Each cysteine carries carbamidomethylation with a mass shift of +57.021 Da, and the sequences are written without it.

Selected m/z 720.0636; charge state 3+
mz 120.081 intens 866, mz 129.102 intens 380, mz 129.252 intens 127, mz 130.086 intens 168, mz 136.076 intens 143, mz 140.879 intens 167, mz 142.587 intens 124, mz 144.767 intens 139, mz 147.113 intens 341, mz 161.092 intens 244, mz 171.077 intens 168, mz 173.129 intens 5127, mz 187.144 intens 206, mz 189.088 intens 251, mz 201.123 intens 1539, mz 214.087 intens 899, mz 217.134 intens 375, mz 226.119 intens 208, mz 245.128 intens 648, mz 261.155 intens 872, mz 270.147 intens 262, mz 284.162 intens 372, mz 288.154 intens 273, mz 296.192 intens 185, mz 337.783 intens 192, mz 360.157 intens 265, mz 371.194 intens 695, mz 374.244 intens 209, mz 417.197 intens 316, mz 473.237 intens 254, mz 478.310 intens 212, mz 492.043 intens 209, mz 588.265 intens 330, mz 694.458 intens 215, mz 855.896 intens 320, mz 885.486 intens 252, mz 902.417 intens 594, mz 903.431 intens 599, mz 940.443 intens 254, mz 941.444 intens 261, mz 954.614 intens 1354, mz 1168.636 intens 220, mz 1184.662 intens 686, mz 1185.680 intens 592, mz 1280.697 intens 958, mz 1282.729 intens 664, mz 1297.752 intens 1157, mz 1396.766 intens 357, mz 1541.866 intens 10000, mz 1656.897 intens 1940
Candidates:
1. SLSTLDPFLDDIRPTIINK, probability 99%
PTMs: none
Monoisotopic mass: 2157.1681 Da
Precursor error: +0.4 ppm
From protein: Uncharacterized protein LOC113503342 (LOC113503342, A0A7E5WK02)
Residues: 2239-2257
Order not shown by the fragments: S1-L2, P7-F8, I12-I16
Explained peaks:
y1: 147.11
y2: 261.16
y3: 374.24
y8: 954.61
y10: 1184.66
y11: 1297.75
y13: 1541.87
y14: 1656.90
y15++: 885.49
b2: 201.12
b3: 288.15
y1-H2O: 129.10
y1-NH3: 130.09
b3-H2O: 270.15
b4-H2O: 371.19
a2: 173.13
int ST-CO: 161.09
int ST-H2O: 171.08
int ST: 189.09
int PF-CO: 217.13
int PF: 245.13
int DPF: 360.16
int STLD: 417.20
int LDPF: 473.24
int PFLDD: 588.27
imm(F): 120.08

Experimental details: Species in the dataset: Spodoptera frugiperda and Trichoplusia ni. Conditions of this sample: strain: High Five; material: cells; extract: tryptic peptides, high pH reversed-phase prefractionated; method: MaxQuant Andromeda peak list, HCD FTMS. Enzyme used for proteolysis: trypsin. Fragment m/z values are singly charged equivalents where a charge could be assigned, and as recorded otherwise.